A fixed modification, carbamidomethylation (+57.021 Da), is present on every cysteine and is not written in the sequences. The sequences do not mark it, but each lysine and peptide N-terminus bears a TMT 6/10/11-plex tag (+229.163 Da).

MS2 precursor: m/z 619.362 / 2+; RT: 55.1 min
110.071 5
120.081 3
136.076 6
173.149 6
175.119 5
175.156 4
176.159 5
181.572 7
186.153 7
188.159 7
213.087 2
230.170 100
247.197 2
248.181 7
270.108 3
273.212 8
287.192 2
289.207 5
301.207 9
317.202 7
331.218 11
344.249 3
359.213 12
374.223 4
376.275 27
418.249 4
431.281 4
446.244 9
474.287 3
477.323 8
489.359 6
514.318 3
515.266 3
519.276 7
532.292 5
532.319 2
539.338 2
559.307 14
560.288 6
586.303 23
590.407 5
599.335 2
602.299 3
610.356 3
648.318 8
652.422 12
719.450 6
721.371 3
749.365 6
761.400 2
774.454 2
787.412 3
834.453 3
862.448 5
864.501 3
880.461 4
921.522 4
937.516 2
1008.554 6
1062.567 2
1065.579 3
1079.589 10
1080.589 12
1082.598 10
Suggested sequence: SGPDYLK - 98%
PTMs: only the fixed ones; Calculated monoisotopic mass: 1236.7120 Da; Share of listed intensity explained: 47%; Bonds covered: 5 of 6; Protein match: Intermembrane lipid transfer protein VPS13C (Vps13c, Q8BX70); Location: 1908-1914; Precursor neutral mass: 1236.709 Da
Ion assignments:
- 136.076: imm Y
- 230.170: intact tag
- 270.108: GPD internal
- 289.207: a1
- 317.202: b1
- 374.223: b2
- 376.275: y1
- 489.359: y2
- 586.303: b4
- 610.356: parent-H2O++
- 652.422: y3
- 721.371: a5
- 749.365: b5
- 834.453: a6
- 862.448: b6
- 864.501: y5
- 921.522: y6

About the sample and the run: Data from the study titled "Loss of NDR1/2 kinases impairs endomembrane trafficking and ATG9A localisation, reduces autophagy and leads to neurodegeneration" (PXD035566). Organism: Mus musculus. The sample: strain: C57BL/6J background; material: hippocampus; time: postnatal day 20; extract: total proteome (phospho-enrichment flow-through), high-pH reversed-phase fraction; tmt mix: 5 control and 5 Ndr1/2 double knockout hippocampi; fraction: high-pH fraction 4. Proteolytic enzyme: trypsin. Instrument: Orbitrap Eclipse, HCD.